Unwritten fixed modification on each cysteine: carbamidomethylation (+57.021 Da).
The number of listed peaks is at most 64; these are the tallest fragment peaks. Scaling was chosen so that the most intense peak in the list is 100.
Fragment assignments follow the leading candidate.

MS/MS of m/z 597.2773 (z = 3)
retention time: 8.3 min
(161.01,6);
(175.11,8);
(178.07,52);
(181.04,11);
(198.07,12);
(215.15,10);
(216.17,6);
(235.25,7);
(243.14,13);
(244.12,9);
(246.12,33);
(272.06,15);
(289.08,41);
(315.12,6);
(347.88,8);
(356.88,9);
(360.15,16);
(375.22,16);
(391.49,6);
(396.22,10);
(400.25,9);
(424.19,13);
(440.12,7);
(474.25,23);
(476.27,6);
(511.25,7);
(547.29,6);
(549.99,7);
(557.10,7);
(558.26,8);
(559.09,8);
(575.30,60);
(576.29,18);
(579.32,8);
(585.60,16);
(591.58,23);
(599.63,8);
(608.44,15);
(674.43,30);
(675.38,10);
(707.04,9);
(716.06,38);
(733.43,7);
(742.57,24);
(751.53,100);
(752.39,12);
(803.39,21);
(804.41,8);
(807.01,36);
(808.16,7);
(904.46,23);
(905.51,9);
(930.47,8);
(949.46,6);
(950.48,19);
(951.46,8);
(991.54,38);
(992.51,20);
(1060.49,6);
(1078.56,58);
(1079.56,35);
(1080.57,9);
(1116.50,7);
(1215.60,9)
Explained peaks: 175.11 = y1 +R | 246.12 = y2 +A | 375.22 = y3 +E | 474.25 = y4 +V | 575.30 = y5 +T | 674.43 = y6 +V | 803.39 = y7 +E | 904.46 = y8 +T | 991.54 = y9 +S | 1078.56 = y10 +S | 716.06 = y14²⁺ | 751.53 = y15²⁺ +A | 289.08 = b2 +CQ | 360.15 = b3 +A | 356.88 = b7²⁺ | 400.25 = b8²⁺ +S | 1116.50 = b11 +STE | 1060.49 = y10-H2O | 707.04 = y14-H2O²⁺ | 742.57 = y15-H2O²⁺ | 272.06 = b2-NH3 | 476.27 = a5 | 547.29 = a6 | 558.26 = y5-NH3 or b6-NH3 | 608.44 = y11²⁺ or b12²⁺ | 1215.60 = y11 or b12 | 591.58 = parent-H2O³⁺ | 576.29 = y5 iso1 | 675.38 = y6 iso1 | 804.41 = y7 iso1 | 905.51 = y8 iso1 | 992.51 = y9 iso1 | 1079.56 = y10 iso1
Candidate: CQAGSAHSSTEVTVEAR - 99%
Mods: only the fixed ones
Calculated monoisotopic mass: 1788.8061 Da
Precursor mass error: +2.2 ppm
Bonds covered: 12 of 16
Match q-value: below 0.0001
Source protein: Obscurin (OBSCN, Q5VST9)
Neutral mass: 1788.810 Da

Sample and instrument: The sample was sourced from Homo sapiens. Cryosections lysed in SDS buffer with sonication, reduced (TCEP), alkylated (IAA), S-Trap trypsin digestion; nano-LC C18 120 min gradient, DIA acquisition on Orbitrap with iRT standards; MaxQuant library-based LFQ. Conditions of this sample: material: skeletal muscle biopsy; clinical group: healthy (no neuromuscular disorder); extract: whole tissue protein lysate, tryptic digest. Digestion enzyme: trypsin. Acquisition details: instrument Orbitrap Fusion Lumos, fragmentation HCD. The fragment scans are low resolution (about ±0.5 m/z).